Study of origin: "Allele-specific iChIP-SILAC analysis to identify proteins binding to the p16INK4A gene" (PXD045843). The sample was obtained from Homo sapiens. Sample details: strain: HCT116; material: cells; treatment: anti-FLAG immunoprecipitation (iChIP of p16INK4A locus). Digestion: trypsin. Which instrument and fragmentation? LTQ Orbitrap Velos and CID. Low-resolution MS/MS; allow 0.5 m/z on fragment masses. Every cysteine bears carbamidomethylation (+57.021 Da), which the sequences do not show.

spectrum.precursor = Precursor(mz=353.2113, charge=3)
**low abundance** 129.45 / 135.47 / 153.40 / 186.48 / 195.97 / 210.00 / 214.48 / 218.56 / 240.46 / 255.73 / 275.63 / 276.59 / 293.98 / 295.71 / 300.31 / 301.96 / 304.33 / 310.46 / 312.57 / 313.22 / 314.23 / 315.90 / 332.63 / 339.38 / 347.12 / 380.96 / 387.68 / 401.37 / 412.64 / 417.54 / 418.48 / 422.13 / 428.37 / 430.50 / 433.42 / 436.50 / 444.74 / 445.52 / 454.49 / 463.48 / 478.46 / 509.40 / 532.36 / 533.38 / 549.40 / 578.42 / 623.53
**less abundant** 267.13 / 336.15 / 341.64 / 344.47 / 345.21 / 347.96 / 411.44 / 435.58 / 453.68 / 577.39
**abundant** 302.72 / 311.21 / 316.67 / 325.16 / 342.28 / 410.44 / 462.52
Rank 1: K[+6.0201]YHNVGLSK[+6.0201] (fairly high)
Mods: a heavy SILAC label on K1 and a heavy SILAC label on K9; Chemical formula: C35[13C]12H76N14O13; Mass error: +0.2 ppm; Matched intensity: 37%; Order not shown by the fragments: Y2-H3, G6-L7
Explained peaks: y1 153.40 | y2 240.46 | b4²⁺ 275.63 | b5²⁺ 325.16 | b6-H2O²⁺ 344.47 | y4 410.44 | y4 13C 411.44 | b3 435.58 | b3 13C 436.50 | b8²⁺ or y8-H2O²⁺ 453.68 | y8²⁺ 462.52 | b4 549.40 | y6 623.53